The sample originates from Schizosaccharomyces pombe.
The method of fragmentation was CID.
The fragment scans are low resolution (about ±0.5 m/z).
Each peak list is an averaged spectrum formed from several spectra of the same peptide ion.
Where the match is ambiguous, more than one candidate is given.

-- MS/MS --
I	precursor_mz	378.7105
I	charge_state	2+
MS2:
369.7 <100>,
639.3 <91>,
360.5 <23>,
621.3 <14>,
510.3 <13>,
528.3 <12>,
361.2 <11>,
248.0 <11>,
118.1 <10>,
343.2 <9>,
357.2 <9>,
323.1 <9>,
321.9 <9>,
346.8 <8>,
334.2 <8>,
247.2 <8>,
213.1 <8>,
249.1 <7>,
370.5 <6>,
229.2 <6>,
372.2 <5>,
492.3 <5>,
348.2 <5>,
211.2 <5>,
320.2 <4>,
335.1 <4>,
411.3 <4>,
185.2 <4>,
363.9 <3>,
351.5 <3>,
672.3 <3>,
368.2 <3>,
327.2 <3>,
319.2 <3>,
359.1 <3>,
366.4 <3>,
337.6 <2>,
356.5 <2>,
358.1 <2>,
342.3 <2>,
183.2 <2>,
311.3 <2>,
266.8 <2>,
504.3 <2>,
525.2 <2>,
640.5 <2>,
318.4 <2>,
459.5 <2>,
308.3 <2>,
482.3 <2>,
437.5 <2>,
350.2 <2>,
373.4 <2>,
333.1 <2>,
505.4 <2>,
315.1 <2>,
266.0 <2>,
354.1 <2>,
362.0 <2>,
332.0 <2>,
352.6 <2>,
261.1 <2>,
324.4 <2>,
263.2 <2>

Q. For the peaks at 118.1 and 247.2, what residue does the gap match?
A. The residue matching the gap of 129.1 is glutamate (E), residue mass 129.0.

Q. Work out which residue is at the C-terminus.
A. Valine, V.

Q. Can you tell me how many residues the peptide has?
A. Residues: 7.

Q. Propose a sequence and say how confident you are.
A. EVPALEV
Match probability: 0.90

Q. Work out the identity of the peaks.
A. y1 = 118.1, b2-H2O = 211.2, y2 = 247.2, y3-H2O = 342.3, y3-NH3 = 343.2, parent-H2O++ = 369.7, b5-H2O = 492.3, b5 = 510.3, y5 = 528.3, b6-H2O = 621.3, b6 = 639.3

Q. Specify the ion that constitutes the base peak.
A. The m/z 369.7 peak is parent-H2O++, meaning the whole peptide after loss of water.